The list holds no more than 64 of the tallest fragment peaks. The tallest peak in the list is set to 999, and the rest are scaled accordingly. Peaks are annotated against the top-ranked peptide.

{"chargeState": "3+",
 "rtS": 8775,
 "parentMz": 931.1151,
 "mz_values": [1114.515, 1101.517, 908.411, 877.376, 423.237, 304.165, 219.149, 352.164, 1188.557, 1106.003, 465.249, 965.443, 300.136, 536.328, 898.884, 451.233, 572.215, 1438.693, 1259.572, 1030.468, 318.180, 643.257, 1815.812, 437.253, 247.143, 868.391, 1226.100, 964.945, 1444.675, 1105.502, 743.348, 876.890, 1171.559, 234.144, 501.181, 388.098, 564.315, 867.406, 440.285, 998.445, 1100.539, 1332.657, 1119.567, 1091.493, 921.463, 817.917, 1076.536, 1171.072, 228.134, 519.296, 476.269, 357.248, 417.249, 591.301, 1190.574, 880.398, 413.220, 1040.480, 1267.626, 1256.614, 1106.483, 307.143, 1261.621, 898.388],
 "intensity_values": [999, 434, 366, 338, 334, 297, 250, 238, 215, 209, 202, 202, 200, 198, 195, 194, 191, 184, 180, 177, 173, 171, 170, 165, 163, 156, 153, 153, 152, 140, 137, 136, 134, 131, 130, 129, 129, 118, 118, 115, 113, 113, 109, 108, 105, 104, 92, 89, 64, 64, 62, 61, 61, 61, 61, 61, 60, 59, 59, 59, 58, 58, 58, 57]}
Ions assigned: 234.144 [y2], 476.269 [y4], 591.301 [y5], 867.406 [y7], 1101.517 [y9], 1188.557 [y10], 1259.572 [y11], 1444.675 [y13], 1815.812 [y17], 908.411 [y17++], 964.945 [y18++], 1030.468 [y19++], 1114.515 [y21++], 1171.072 [y22++], 247.143 [b2], 304.165 [b3], 451.233 [b4], 564.315 [b5], 352.164 [y6-NH3++], 1105.502 [y21-H2O++], 1106.003 [y21-NH3++], 219.149 [a2], 423.237 [a4], 228.134 [int. IGG], 300.136 [int. PAM], 318.180 [int. GFL], 413.220 [int. LPAM], 465.249 [int. FGFL], 965.443 [y18++ iso1]
Best match: VFGFLPAMIGGQEGQASPHFEDLESK, probability 99%
Calculated mass: 2790.3323 Da | Mass error: -3.2 ppm | Intensity explained: 60% | Bonds covered: 15 of 25 | Species: Homo sapiens | Neutral mass: 2790.323 Da

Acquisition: Taxonomy: Homo sapiens. Sample details: material: colon mucosal biopsy (sigmoid colon); clinical group: healthy; treatment: snap frozen; time: 0 min before stabilization; method: label-free nanoLC-MS/MS, Q Exactive Plus, positive HCD. The sample was digested using trypsin. The fragmentation method was HCD.